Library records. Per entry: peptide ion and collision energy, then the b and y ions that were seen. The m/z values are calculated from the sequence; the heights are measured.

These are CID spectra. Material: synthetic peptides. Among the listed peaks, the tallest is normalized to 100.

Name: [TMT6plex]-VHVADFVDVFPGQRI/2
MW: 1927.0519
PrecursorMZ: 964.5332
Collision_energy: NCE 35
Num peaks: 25
329.24 13 b1
416.26 1 y3
466.30 19 b2
556.80 4 b8++
565.37 20 b3
570.34 27 y5
636.40 10 b4
679.87 2 b10++
717.40 18 y6
751.43 64 b5
800.42 9 y14++
816.47 100 y7
820.94 3 b13++
898.50 19 b6
931.50 18 y8
997.57 11 b7
1030.57 10 y9
1112.59 64 b8
1177.64 61 y10
1211.66 15 b9
1292.66 13 y11
1358.73 21 b10
1363.70 34 y12
1462.77 13 y13
1599.83 21 y14

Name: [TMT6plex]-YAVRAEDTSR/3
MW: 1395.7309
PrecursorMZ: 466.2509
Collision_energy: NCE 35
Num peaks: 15
175.12 10 y1
262.15 4 y2
360.22 13 b4++
363.20 39 y3
393.23 8 b1
395.74 4 b5++
417.71 7 y7++
478.23 8 y4
502.76 10 y9++
517.78 100 b7++
563.34 12 b3
568.30 10 b8++
607.27 4 y5
611.82 19 b9++
678.31 14 y6

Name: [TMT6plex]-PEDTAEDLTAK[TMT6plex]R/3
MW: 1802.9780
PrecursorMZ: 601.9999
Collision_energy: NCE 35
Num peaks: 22
175.12 2 y1
302.21 1 y3++
352.73 2 y4++
409.28 100 y5++
456.27 7 b2
466.79 28 y6++
531.31 3 y7++
532.38 1 y2
566.83 3 y8++
571.29 36 b3
617.35 52 y9++
672.34 4 b4
674.87 15 y10++
704.46 2 y4
739.39 4 y11++
743.38 7 b5
815.44 30 b11++
817.55 7 y5
872.42 11 b6
932.57 1 y6
987.45 50 b7
1100.53 1 b8

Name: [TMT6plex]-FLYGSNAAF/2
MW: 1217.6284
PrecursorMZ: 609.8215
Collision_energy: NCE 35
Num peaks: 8
237.12 43 y2
490.32 43 b2
566.26 43 y6
653.39 29 b3
729.32 29 y7
911.48 14 b6
982.52 100 b7
1053.56 71 b8

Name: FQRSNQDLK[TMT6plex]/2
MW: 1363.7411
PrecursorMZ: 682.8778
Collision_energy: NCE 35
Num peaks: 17
276.13 4 b2
376.28 20 y1
432.24 5 b3
438.70 2 b7++
489.36 99 y2
495.24 2 b8++
519.27 3 b4
545.31 10 y7++
604.39 18 y3
609.34 4 y8++
633.31 12 b5
732.45 5 y4
761.37 4 b6
846.49 7 y5
876.40 100 b7
933.52 16 y6
989.48 7 b8

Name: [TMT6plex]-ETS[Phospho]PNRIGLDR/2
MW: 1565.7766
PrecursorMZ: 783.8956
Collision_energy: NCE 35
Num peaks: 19
290.15 2 y2
359.21 24 b1
460.26 18 b2
470.77 2 y8++
554.27 3 y9++
573.34 12 y5
627.26 4 b3
639.33 2 b9++
696.84 18 b10++
724.31 6 b4
729.44 6 y6
838.35 5 b5
843.48 3 y7
940.53 27 y8
994.46 9 b6
1107.53 16 y9
1208.58 18 y10
1277.65 6 b9
1392.67 100 b10

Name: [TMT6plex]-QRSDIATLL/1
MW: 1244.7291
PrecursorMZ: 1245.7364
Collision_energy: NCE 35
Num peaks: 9
358.23 3 b1
514.33 8 b2
601.36 5 b3
716.39 100 b4
829.47 15 b5
888.51 6 y8
900.51 13 b6
1001.56 9 b7
1114.64 46 b8

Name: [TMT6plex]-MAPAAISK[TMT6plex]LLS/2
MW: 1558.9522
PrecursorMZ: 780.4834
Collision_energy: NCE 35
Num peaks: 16
361.21 28 b1
432.25 37 b2
445.30 2 y6++
529.30 2 b3
600.34 8 b4
614.88 44 b8++
671.37 100 b5
689.48 5 y4
727.96 96 b10++
784.46 5 b6
871.49 4 b7
889.59 9 y6
960.63 7 y7
1031.67 4 y8
1128.72 69 y9
1199.76 24 y10

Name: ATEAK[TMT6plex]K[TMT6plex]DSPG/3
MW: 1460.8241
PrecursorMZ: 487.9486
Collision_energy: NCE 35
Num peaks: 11
173.09 14 y2
260.12 3 y3
365.72 3 b5++
366.71 1 y5++
375.15 1 y4
544.35 11 b6++
545.34 5 y6++
580.86 5 y7++
601.86 10 b7++
645.38 100 y8++
732.41 2 y5

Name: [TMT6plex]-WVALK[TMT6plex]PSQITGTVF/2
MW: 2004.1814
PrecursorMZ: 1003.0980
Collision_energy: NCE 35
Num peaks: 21
416.25 9 b1
515.32 13 b2
586.36 13 b3
620.89 2 b7++
684.92 18 b8++
699.44 11 b4
741.47 24 b9++
791.99 36 b10++
820.50 27 b11++
871.02 100 b12++
920.56 36 b13++
949.50 12 y9
1056.70 61 b5
1240.78 2 b7
1306.76 11 y10
1368.84 4 b8
1419.84 4 y11
1481.92 5 b9
1490.88 8 y12
1582.97 1 b10
1589.95 5 y13

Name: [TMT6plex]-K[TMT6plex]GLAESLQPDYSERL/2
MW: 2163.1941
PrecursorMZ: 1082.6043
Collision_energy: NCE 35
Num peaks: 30
504.28 3 y4
579.37 3 b7++
587.43 24 b1
643.40 11 b8++
644.45 10 b2
667.34 100 y5
668.82 32 y11++
749.44 10 b10++
757.53 15 b3
782.37 3 y6
828.57 17 b4
830.97 3 b11++
874.49 3 b12++
879.42 38 y7
939.01 3 b13++
957.61 39 b5
1007.48 10 y8
1017.06 37 b14++
1044.65 13 b6
1120.56 6 y9
1157.73 17 b7
1207.60 28 y10
1285.79 68 b8
1336.64 7 y11
1407.68 11 y12
1497.87 79 b10
1520.76 3 y13
1577.78 17 y14
1660.93 3 b11
1877.01 6 b13